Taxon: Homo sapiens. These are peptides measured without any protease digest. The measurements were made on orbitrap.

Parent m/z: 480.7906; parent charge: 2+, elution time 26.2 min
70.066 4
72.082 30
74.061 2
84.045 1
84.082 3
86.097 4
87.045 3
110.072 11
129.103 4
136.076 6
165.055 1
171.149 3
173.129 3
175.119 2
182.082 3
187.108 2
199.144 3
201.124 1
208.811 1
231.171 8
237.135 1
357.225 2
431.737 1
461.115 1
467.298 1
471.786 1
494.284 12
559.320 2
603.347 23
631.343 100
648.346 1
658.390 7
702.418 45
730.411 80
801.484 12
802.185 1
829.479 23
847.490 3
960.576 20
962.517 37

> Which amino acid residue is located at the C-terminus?
L/I (leucine or isoleucine).

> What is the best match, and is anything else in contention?
TVRHHVVL
Reliability: 0.99
Alternative assignments: none

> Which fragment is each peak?
- V immonium, 72.082
- a1, 74.061
- L/I immonium, 86.097
- H immonium, 110.072
- int(VV-CO), 171.149
- a2, 173.129
- int(VV), 199.144
- b2, 201.124
- y2, 231.171
- int(HV), 237.135
- b3, 357.225
- y4, 467.298
- p-H2O^2, 471.786
- b4, 494.284
- a5, 603.347
- b5, 631.343
- a6, 702.418
- b6, 730.411
- a7, 801.484
- b7, 829.479
- p, 960.576